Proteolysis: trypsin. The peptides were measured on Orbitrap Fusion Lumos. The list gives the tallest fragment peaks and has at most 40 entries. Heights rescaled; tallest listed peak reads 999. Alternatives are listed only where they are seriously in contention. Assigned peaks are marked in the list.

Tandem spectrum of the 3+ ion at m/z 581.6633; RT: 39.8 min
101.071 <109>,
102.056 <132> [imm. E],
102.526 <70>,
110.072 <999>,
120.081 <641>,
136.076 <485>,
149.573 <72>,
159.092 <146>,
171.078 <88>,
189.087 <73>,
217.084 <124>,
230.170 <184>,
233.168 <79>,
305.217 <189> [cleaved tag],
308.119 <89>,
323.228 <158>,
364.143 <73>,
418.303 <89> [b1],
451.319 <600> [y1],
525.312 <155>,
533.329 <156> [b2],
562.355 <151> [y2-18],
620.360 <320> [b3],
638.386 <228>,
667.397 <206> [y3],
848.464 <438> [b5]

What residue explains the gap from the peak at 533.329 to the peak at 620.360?
The residue mass of serine (S) is 87.032, which matches the gap of 87.031.

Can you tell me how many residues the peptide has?
10 amino acid residues.

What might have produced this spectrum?
  [TMTpro]-LDSLDVESEK[TMTpro] (secure, 99%)

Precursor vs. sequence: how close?
Since the calculated m/z is 581.6604, the error works out to +4.9 ppm.

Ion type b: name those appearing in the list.
b1, b2, b3 and b5.